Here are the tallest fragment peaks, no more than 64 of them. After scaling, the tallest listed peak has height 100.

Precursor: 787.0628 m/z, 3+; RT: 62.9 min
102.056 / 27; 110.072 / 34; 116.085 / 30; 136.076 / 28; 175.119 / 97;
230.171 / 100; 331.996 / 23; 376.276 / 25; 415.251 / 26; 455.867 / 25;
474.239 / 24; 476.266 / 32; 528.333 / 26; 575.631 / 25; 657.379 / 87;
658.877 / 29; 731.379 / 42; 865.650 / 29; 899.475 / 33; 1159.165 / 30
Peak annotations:
102.06	immonium E
175.12	y1
230.17	tag ion
415.25	b2
474.24	y8²⁺
476.27	y4
528.33	b3
657.38	b4
899.48	b6
Best candidate: [+229.1629]-ANLENQIAEAEERGEMAVR
Estimated confidence: 0.90
Precursor mass error: -5.7 ppm
Share of listed intensity explained: 58%
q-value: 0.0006
Source protein: Keratin, type II cytoskeletal 8 (krt8, Q6NWF6)
Location: 353-371
Protein's organism: Danio rerio
Neutral mass: 2358.167 Da

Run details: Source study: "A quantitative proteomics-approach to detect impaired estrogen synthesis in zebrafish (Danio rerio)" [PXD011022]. Species: Danio rerio. Sample details: material: liver; time: 21 days exposure. Digest: trypsin. The instrument in this experiment was Q Exactive.